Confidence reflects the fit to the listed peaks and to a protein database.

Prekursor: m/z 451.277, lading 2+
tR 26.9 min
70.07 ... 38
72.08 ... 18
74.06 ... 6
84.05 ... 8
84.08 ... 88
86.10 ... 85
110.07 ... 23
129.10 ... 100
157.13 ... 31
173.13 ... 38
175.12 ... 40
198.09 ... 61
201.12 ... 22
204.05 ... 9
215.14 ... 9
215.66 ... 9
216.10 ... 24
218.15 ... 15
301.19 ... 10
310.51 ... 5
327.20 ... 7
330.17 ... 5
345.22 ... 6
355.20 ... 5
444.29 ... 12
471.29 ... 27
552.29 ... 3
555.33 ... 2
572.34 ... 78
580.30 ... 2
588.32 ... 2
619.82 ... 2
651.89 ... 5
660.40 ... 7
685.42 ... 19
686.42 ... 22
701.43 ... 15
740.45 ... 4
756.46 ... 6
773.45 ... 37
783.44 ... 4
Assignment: KSLEVGIR (0.98)
Modifications: none | Chemical formula: C39H72N12O12 | Theoretical neutral mass: 900.5393 Da | Bonds covered: 5 of 7 | Protein match: Leydig cell tumor 10 kDa protein homolog (D8Ertd738e, Q8R1F0) | Protein positions: 48-55 | Taxon: Mus musculus | Order not fixed by the main ion series: L3-E4, G6-I7
Identified fragments: {"immonium K-17": 84.08, "immonium L/I": 86.10, "y(1)": 175.12, "y(7)": 773.45, "y(6)": 686.42, "immonium V": 72.08, "y(4)": 444.29, "immonium E-18": 84.05, "y(3)": 345.22, "int. SLE": 330.17, "y(5)-18": 555.33}

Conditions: The material is from Mus musculus. The study asks how the Xist-binding protein SPEN mediates gene silencing during X-chromosome loss of activity in mouse embryos and embryonic stem cells. Proteomics after GFP-trap pull-down from nuclear extracts was used to identify protein partners of SPEN's SPOC domain. Enzymatic digestion was performed using trypsin. These are HCD spectra acquired on Q Exactive HF-X.